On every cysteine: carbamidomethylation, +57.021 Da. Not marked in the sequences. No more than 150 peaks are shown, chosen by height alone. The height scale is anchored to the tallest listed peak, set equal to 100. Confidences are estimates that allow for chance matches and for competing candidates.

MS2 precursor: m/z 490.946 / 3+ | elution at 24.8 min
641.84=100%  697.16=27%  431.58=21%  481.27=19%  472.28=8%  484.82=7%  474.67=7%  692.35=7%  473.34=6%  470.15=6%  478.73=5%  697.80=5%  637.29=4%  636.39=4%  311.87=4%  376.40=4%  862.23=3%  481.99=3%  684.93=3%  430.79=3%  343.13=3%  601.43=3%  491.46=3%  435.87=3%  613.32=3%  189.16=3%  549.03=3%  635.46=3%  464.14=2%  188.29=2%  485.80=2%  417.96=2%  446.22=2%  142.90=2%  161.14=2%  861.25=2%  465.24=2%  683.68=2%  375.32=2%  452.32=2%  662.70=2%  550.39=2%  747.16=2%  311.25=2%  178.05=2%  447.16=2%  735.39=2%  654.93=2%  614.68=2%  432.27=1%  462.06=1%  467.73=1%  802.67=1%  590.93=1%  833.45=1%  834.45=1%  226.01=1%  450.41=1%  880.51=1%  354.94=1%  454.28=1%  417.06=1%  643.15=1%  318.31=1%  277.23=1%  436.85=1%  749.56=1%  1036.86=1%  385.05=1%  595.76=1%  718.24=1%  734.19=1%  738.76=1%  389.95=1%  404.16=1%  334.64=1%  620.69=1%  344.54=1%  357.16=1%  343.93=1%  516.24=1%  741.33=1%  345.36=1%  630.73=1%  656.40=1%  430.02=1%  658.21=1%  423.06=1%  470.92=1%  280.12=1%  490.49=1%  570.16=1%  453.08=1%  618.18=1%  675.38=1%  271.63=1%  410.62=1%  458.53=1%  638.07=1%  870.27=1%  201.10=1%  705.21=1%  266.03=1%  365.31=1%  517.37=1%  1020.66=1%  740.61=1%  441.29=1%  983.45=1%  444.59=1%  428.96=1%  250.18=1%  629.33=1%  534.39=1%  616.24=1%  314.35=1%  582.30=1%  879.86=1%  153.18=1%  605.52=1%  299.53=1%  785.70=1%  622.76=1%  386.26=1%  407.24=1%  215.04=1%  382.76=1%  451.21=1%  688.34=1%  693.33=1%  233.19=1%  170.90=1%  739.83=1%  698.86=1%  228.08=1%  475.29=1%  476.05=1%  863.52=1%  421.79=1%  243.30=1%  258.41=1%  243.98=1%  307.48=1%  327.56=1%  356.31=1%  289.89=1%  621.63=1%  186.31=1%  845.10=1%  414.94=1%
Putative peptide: STGEIIGKDVNLPK - 99%
Modified residues: none; Elemental formula: C64H111N17O22; Theoretical neutral mass: 1469.8090 Da; Intensity explained: 31%; Bonds covered: 4 of 13; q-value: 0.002; Protein: carbamoyl-phosphate synthase (glutamine-hydrolyzing) (C8U37_1349, A0A2T5I7R2); Position in protein: 124-137; Protein's organism: Trichococcus patagoniensis; Measured neutral mass: 1469.816 Da
Peak labels:
189.16  b2
435.87  y8^2+
470.15  b5-18
601.43  b6
613.32  y11^2+
641.84  y12^2+
692.35  y13^2+

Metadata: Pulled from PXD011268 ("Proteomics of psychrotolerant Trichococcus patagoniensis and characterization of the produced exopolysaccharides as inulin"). In terms of species, the sample is from Trichococcus patagoniensis. Recorded for this sample: strain: DSM 18806T; material: cells; treatment: growth at 0 °C; extract: French press lysate, in-gel tryptic digest; fraction: gel slice a. Protease for the digest: trypsin. The mass spectrometer used was LTQ Orbitrap, with CID as the fragmentation method. Low-resolution MS/MS; allow 0.5 m/z on fragment masses.